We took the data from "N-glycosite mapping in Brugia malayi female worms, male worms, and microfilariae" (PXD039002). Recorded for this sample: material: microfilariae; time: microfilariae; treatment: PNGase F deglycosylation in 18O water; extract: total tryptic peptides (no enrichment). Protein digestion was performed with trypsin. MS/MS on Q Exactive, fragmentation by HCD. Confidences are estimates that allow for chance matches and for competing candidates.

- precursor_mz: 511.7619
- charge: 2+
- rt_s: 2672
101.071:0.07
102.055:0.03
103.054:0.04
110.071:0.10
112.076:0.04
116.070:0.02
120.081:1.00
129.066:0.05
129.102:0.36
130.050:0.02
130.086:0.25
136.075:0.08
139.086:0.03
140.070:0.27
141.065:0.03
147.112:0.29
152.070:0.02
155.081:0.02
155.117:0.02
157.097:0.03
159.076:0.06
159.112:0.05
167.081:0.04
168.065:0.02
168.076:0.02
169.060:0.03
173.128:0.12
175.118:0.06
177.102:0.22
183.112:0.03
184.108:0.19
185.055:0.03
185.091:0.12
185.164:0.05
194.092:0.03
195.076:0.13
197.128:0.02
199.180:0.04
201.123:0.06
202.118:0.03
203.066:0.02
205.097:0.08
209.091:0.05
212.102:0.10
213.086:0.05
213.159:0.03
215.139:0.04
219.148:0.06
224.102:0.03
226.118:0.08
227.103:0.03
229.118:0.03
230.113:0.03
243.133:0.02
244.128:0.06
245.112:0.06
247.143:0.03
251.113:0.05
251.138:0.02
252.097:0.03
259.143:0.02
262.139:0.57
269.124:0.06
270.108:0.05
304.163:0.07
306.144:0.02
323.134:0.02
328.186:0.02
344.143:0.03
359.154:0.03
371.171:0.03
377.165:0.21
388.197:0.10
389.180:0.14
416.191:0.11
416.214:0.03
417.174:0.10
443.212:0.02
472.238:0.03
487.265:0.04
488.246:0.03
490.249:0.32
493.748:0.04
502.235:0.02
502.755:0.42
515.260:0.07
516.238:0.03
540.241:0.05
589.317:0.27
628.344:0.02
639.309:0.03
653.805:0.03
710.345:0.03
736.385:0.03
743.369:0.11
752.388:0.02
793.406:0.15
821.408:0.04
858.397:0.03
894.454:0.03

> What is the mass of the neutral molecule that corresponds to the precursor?
1021.509 Da, found by subtracting 1.00728 from the m/z and multiplying the difference by 2.

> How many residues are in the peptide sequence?
9 residues in total.

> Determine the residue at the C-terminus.
That is lysine (K).

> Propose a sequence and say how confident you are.
#1 QTGFVLDDK, probability 99%

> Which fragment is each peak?
147.112	y1
262.139	y2
377.165	y3
490.249	y4
589.317	y5
736.385	y6
793.406	y7
894.454	y8
230.113	b2
129.102	y1-H2O
130.086	y1-NH3
244.128	y2-H2O
245.112	y2-NH3
359.154	y3-H2O
472.238	y4-H2O
212.102	b2-H2O
213.086	b2-NH3
269.124	b3-H2O
270.108	b3-NH3
416.191	b4-H2O
417.174	b4-NH3
515.260	b5-H2O
516.238	b5-NH3
628.344	b6-H2O
743.369	b7-H2O
858.397	b8-H2O
101.071	a1
202.118	a2
502.755	parent-H2O^2
141.065	internal-TG-H2O
159.076	internal-TG
177.102	internal-GF-CO
185.164	internal-VL-CO
201.123	internal-LD-CO
205.097	internal-GF
213.159	internal-VL
219.148	internal-FV-CO
229.118	internal-LD
247.143	internal-FV
304.163	internal-GFV
306.144	internal-TGF
328.186	internal-VLD
344.143	internal-LDD
443.212	internal-VLDD
120.081	imm F

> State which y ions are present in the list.
y1, y2, y3, y4, y5, y6, y7 and y8.

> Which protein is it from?
Small ribosomal subunit protein uS2 (Bm1_41245, A8Q2H5), residues 192 to 200 (shared; other genes: 1).